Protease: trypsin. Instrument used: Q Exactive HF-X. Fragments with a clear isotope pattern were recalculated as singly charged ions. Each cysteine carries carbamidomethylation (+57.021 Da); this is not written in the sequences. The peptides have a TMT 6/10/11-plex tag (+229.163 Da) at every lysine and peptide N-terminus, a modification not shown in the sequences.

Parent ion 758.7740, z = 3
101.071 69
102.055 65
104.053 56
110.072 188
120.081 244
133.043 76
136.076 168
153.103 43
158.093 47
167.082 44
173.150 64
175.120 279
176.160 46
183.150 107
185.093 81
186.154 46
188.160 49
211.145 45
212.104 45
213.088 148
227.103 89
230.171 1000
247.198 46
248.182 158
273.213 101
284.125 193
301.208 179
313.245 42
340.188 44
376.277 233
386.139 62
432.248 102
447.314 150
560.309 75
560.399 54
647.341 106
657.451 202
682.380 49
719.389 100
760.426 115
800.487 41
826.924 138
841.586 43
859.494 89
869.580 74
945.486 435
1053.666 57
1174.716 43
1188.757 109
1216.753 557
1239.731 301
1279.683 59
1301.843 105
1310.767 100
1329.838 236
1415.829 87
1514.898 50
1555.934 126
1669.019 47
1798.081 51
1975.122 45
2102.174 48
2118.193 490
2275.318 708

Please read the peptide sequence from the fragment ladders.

The precursor, m/z 758.7740 with charge state 3+, has neutral mass 2273.300 Da.

Stepping through the y ions from the C-terminus, beginning from water plus a proton (19.018):
y1 175.120: +156.102 = R
y? 719.389: +544.269 = a gap that this step does not resolve
y? 945.486: +226.097 = possibly E + P (order not shown)
y? 1415.829: +470.343 = possibly K(+229.16) + L/I (order not shown)
y? 1514.898: +99.069 = V
The last y ion falls 759.41 short of MH+, which corresponds to a gap that this step does not resolve

b series from the N-terminal end, starting value H+ (1.007):
b1 301.208: +300.201 = A with the terminal +229.16
b2 432.248: +131.040 = M
b3 560.309: +128.061 = Q
b4 647.341: +87.032 = S
b5 760.426: +113.085 = L/I
b6 859.494: +99.068 = V
b7 1216.753: +357.259 = K(+229.16)
b8 1329.838: +113.085 = L/I
b10 1555.934: +226.096 = possibly E + P (order not shown)
b11 1669.019: +113.085 = L/I

b 1669.019 plus y 175.120 differs from the neutral mass plus two protons by 431.18 = a gap that this step does not resolve

Together the steps give AMQSLVKL<226.096>L<431.18>R, with each open stretch written as its mass. I and L are not distinguished.

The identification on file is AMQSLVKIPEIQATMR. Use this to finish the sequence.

226.096 Da is PE, whose residues add up to 226.095.
431.18 Da is QATM, whose residues add up to 431.184.
Total: 2273.301 Da calculated, 2273.300 Da from the precursor.

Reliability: very strong, 99%
Matched peaks: 230.171 intact tag; 1216.753 b7; 945.486 y8; 175.120 y1; 1329.838 b8; 657.451 int. SLVK; 301.208 b1; 1555.934 b10; 760.426 b5; 1188.757 a7; 647.341 b4; 1301.843 a8; 432.248 b2; 273.213 a1; 719.389 y6; 859.494 b6; 1415.829 y10; 560.309 b3; 101.071 Imm-Q; 102.055 Imm-E; 104.053 Imm-M; 1514.898 y11; 158.093 y1-NH3; 1669.019 b11; 340.188 int. IPE